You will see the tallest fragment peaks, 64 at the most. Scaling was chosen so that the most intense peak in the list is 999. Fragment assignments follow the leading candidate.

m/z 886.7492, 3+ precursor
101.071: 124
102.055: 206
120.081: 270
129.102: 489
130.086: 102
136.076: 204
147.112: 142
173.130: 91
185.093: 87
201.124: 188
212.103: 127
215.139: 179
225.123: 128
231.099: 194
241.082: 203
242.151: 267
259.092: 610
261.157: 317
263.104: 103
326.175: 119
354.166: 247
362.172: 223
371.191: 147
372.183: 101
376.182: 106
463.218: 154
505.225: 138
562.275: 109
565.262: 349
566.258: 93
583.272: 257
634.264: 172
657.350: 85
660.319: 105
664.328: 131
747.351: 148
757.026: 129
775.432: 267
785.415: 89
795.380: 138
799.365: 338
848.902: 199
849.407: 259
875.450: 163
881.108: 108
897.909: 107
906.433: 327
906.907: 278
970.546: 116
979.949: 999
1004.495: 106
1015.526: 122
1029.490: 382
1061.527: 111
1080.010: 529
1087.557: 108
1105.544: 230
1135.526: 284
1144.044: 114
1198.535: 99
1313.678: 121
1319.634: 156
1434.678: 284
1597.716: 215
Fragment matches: 147.112 = y1, 261.157 = y2, 376.182 = y3, 505.225 = y4, 634.264 = y5, 747.351 = y6, 875.450 = y7, 1004.495 = y8, 1105.544 = y9, 1319.634 = y11, 660.319 = y11++, 1434.678 = y12, 1597.716 = y13, 799.365 = y13++, 848.902 = y14++, 979.949 = y16++, 1029.490 = y17++, 1080.010 = y18++, 1144.044 = y19++, 259.092 = b2, 372.183 = b3, 1061.527 = b9, 129.102 = y1-H2O, 130.086 = y1-NH3, 897.909 = y15-NH3++, 1135.526 = y19-NH3++, 241.082 = b2-H2O, 354.166 = b3-H2O, 583.272 = b5-H2O, 102.055 = a1, 231.099 = a2, 173.130 = internal-TV-CO, 201.124 = internal-TV, 242.151 = internal-LQ, 263.104 = internal-FD, 362.172 = internal-VFD, 371.191 = internal-ELQ, 463.218 = internal-TVFD, 101.071 = immonium Q, 120.081 = immonium F, 136.076 = immonium Y, 849.407 = y14++ isotope
Rank 1: EELQTVFDVYDDVTEKIEEDNK
Conf.: very high, 99%
Cleavages seen: 18 of 21
Protein: TPR domain protein (Celly_0800, F0RCF5)
Position in protein: 174-195

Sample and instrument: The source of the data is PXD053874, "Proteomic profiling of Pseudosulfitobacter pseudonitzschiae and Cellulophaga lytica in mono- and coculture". The study's record names Cellulophaga lytica and Pseudosulfitobacter pseudonitzschiae. Sample details: material: cells from agar colonies; medium: RMAR agar (1.2% agar). The proteins were cleaved with trypsin. The measurements used Orbitrap Exploris 480 as the mass spectrometer and HCD for fragmentation.